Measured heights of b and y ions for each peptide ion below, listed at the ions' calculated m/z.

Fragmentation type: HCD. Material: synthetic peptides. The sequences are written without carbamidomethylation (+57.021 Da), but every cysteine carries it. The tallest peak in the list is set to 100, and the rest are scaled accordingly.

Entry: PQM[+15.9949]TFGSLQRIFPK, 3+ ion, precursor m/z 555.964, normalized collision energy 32
147.113 20 y1
226.119 61 b2
244.166 100 y2
373.154 13 b3
391.234 13 y3
451.285 3 y7++
474.202 7 b4
494.801 3 y8++
504.318 3 y4
523.311 22 y9++
581.787 39 b10++
596.846 76 y10++
621.270 1 b5
638.329 38 b11++
647.369 26 y11++
660.419 5 y5
678.292 1 b6
711.864 26 b12++
720.887 34 y12++
765.324 3 b7
784.916 14 y13++
788.478 12 y6
901.562 5 y7
988.594 5 y8
1045.615 13 y9
1192.684 13 y10
1293.731 4 y11

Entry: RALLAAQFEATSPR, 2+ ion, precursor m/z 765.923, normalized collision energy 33
175.119 55 y1
272.172 45 y2
341.230 17 b3
359.204 14 y3
454.314 17 b4
468.233 14 y8++
500.782 24 b9++
525.351 31 b5
531.289 100 y5
536.301 14 b10++
596.388 21 b6
660.331 17 y6
724.446 41 b7
807.400 14 y7
871.515 21 b8
935.458 21 y8
1000.557 86 b9
1006.495 34 y9
1071.595 24 b10
1077.532 45 y10
1172.642 28 b11
1190.616 34 y11
1259.674 72 b12
1303.700 28 y12
1374.738 66 y13

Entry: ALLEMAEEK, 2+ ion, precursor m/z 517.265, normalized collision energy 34
147.113 7 y1
185.128 67 b2
276.155 28 y2
298.213 8 b3
405.198 12 y3
425.205 3 y7++
427.255 2 b4
476.235 30 y4
607.276 67 y5
736.318 67 y6
849.402 100 y7
962.486 4 y8

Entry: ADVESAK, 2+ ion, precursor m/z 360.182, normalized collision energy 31
147.113 41 y1
187.071 40 b2
218.150 33 y2
267.150 4 y5++
286.140 4 b3
305.182 91 y3
434.225 71 y4
533.293 100 y5
648.320 88 y6

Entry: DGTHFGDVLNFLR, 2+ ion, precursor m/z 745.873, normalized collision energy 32
173.056 1 b2
175.119 15 y1
274.103 2 b3
288.203 4 y2
411.162 42 b4
435.271 5 y3
549.314 11 y4
558.231 20 b5
609.325 65 y10++
615.252 5 b6
659.849 6 y11++
662.398 14 y5
688.359 23 y12++
730.279 10 b7
761.467 34 y6
829.348 5 b8
876.494 11 y7
933.515 100 y8
942.432 3 b9
1056.474 4 b10
1080.584 88 y9
1203.543 2 b11
1217.643 6 y10
1316.627 1 b12

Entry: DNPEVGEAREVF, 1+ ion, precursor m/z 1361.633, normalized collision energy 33
230.077 4 b2
327.130 3 b3
456.173 16 b4
550.298 4 y4
555.241 6 b5
612.262 3 b6
621.336 43 y5
741.305 4 b7
750.378 2 y6
807.400 7 y7
812.342 2 b8
906.468 30 y8
968.443 10 b9
1035.510 3 y9
1097.486 10 b10
1132.563 14 y10
1196.554 7 b11
1246.606 100 y11

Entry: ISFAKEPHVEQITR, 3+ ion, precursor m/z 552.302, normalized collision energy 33
175.119 16 y1
201.123 46 b2
276.167 7 y2
348.192 3 b3
373.214 2 y6++
389.251 6 y3
419.229 4 b4
441.743 52 y7++
455.743 9 b8++
490.270 100 y8++
517.309 22 y4
547.324 2 b5
554.791 9 y9++
618.838 31 y10++
633.828 2 b11++
646.352 60 y5
654.357 50 y11++
676.366 13 b6
727.891 30 y12++
745.420 47 y6
771.407 47 y13++
773.419 2 b7
882.479 11 y7
910.478 3 b8
979.532 90 y8
1108.575 14 y9
1236.670 3 y10

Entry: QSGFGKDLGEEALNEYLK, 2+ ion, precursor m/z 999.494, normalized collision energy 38
147.113 100 y1
216.098 79 b2
260.197 100 y2
273.119 39 b3
420.188 7 b4
423.260 78 y3
477.209 14 b5
552.303 42 y4
574.765 5 b11++
610.283 24 b12++
666.346 67 y5
720.331 7 b7
761.393 7 y13++
779.430 26 y6
833.415 12 b8
850.467 31 y7
979.509 24 y8
1019.479 4 b10
1108.552 6 y9
1148.522 6 b11
1165.573 49 y10
1219.559 11 b12
1278.658 30 y11
1393.685 31 y12
1578.801 5 y14

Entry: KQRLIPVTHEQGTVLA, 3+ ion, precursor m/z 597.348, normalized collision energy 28
203.139 22 y2
320.219 2 b5++
601.854 3 b10++
639.430 6 b5
665.883 5 b11++
694.394 7 b12++
744.918 35 b13++
794.452 100 b14++
835.551 1 b7
850.994 19 b15++

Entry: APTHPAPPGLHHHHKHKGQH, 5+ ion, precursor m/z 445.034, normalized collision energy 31
156.077 20 y1
169.097 14 b2
252.632 11 b5++
288.150 5 b6++
303.659 9 y5++
341.157 8 y3
367.706 2 y6++
382.532 4 y9+++
407.204 10 b4
428.219 5 y10+++
436.236 11 y7++
469.252 8 y4
470.256 3 b10++
484.920 5 y12+++
504.257 19 b5
504.765 11 y8++
517.271 35 y13+++
538.785 14 b11++
549.622 100 y14+++
573.295 15 y9++
575.294 5 b6
605.652 10 y16+++
606.311 21 y5
607.315 5 b12++
641.824 5 y10++
651.339 4 y17+++
698.366 5 y11++
726.877 8 y12++
734.406 6 y6
775.403 32 y13++
823.930 15 y14++
859.448 5 y15++
871.465 4 y7
907.975 2 y16++